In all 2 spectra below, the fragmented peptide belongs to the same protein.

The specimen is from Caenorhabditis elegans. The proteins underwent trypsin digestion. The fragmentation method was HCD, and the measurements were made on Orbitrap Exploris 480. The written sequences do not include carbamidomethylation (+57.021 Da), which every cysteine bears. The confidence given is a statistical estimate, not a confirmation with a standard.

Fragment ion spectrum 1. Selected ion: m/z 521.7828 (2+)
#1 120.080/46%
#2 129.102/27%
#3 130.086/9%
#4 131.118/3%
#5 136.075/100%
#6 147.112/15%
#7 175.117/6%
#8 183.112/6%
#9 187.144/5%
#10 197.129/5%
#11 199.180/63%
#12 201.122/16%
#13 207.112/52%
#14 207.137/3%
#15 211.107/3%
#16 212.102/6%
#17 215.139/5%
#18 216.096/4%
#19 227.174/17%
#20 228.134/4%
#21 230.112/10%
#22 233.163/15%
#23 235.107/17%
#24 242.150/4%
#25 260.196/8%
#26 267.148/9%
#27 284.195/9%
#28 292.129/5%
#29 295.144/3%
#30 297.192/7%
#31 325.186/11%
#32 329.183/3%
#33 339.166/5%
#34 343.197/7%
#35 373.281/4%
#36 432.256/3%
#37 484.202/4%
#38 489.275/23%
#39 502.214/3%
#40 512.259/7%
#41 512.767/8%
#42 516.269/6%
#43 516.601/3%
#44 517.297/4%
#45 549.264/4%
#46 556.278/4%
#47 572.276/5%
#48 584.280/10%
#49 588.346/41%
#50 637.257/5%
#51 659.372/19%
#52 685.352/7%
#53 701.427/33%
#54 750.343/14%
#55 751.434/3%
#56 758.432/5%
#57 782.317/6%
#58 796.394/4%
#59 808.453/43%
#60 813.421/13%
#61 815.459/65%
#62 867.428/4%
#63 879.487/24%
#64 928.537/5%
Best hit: YAGYSQLIK (almost certain, 99%)
Assignments: y1 = 147.112; y2 = 260.196; y3 = 373.281; y6 = 751.434; y7 = 808.453; y8 = 879.487; b2 = 235.107; b3 = 292.129; y1-H2O = 129.102; y1-NH3 = 130.086; a2 = 207.112; SQL internal = 329.183; imm(Y) = 136.075

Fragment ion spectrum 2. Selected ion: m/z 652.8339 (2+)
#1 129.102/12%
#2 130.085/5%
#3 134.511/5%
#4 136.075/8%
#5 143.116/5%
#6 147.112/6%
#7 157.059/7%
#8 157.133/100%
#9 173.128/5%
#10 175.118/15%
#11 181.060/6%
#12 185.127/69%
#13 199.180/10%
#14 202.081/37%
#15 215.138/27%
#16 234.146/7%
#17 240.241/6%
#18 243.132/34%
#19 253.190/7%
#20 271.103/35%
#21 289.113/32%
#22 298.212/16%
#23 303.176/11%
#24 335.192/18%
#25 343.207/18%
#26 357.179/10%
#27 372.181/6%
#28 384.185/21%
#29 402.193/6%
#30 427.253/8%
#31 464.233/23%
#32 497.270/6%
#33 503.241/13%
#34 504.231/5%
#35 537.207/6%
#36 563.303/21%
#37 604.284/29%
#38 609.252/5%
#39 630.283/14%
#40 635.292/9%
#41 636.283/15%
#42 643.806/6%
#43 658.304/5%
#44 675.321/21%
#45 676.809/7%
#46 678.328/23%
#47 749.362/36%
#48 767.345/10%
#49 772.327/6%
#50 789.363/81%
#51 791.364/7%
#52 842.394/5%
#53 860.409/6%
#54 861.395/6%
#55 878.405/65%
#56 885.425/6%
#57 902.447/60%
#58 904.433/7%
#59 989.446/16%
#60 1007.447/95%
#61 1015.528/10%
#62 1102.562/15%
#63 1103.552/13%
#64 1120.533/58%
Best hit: AIIEEADVETSK (almost certain, 99%)
Assignments: y1 = 147.112; y2 = 234.146; y3 = 335.192; y4 = 464.233; y5 = 563.303; y6 = 678.328; y7 = 749.362; y8 = 878.405; y9 = 1007.447; y9 2+ = 504.231; y10 = 1120.533; b2 = 185.127; b3 = 298.212; b4 = 427.253; y1-H2O = 129.102; y1-NH3 = 130.085; y9-H2O = 989.446; a2 = 157.133; IE-CO internal = 215.138; IE internal = 243.132

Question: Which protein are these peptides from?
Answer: Endocytosis protein RME-8 (rme-8, G5ED36).